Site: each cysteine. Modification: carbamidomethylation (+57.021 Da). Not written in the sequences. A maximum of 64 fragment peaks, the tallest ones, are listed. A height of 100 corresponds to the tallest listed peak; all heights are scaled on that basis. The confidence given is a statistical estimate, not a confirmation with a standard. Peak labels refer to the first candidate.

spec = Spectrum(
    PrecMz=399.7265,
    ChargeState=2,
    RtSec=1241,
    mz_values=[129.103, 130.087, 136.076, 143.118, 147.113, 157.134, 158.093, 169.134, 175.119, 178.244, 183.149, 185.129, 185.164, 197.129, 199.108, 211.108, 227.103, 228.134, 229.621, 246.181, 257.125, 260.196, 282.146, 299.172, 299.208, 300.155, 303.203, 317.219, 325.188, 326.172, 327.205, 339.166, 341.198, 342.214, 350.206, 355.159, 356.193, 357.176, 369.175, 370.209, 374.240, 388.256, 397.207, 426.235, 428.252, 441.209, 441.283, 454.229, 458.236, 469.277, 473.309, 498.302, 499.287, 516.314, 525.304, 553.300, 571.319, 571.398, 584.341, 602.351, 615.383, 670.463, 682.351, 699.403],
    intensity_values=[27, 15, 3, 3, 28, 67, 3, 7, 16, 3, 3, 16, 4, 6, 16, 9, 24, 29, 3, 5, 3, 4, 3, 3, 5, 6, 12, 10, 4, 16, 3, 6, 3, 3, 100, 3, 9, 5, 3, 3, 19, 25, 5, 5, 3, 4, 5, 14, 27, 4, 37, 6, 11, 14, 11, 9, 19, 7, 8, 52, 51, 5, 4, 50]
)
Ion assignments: y1 175.119, y4 458.236, y4²⁺ 229.621, y5 571.319, b2 228.134, y1-NH3 158.093, y4-NH3 441.209, y6-NH3 682.351, b2-NH3 211.108
What it could be:
1. VQLPADR: high, 85%
Error: -1.4 ppm; Share of listed intensity explained: 13%; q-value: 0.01
Probably mixed in: VPEVAGVK [z=2] - y1 147.113, b2 197.129, y2 246.181, y3 303.203, b3 326.172, y4 374.240, y5 473.309, b6 553.300, y6 602.351, y7 699.403

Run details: Taxonomy: Moorella thermoacetica ATCC 39073. The sample was digested using trypsin. Tandem mass spectra were obtained on Orbitrap Fusion Lumos by means of HCD fragmentation.